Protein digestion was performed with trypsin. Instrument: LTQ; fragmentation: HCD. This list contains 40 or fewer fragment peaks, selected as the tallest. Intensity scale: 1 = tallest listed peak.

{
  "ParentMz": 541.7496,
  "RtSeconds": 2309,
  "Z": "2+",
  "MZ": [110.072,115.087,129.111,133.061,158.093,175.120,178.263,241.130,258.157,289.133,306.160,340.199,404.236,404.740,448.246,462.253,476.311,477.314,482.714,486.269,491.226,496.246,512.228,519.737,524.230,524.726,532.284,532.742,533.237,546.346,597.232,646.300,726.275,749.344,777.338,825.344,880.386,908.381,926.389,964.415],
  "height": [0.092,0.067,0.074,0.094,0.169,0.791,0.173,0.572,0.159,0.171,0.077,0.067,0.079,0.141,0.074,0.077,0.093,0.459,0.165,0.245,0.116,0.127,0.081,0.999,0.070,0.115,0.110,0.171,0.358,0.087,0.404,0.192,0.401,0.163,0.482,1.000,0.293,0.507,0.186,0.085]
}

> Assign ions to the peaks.
175.12 [y(1) +R], 306.16 [y(2) +M], 597.23 [y(4) +C[+57.0215]M], 726.28 [y(5) +E], 825.34 [y(6) +V], 491.23 [y(7)^2 +R], 258.16 [b(2) +TR], 486.27 [b(4) +VE], 646.30 [b(5) +C[+57.0215]], 777.34 [b(6) +M], 908.38 [b(7) +M], 158.09 [y(1)-17], 289.13 [y(2)-17], 964.42 [y(7)-17], 482.71 [y(7)-17^2], 241.13 [b(2)-17], 340.20 [b(3)-17], 749.34 [a(6)], 880.39 [a(7)], 532.74 [prec-18^2], 533.24 [prec-17^2]

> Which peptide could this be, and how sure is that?
  TRVEC[+57.0215]MMR (confidence 99%)

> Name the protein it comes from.
Biotin carboxylase (accCch, Q2K926), residues 393 to 400.

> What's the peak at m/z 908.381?
The peak at m/z 908.381 is b(7): the first 7 residues (TRVECMM), charge 1+.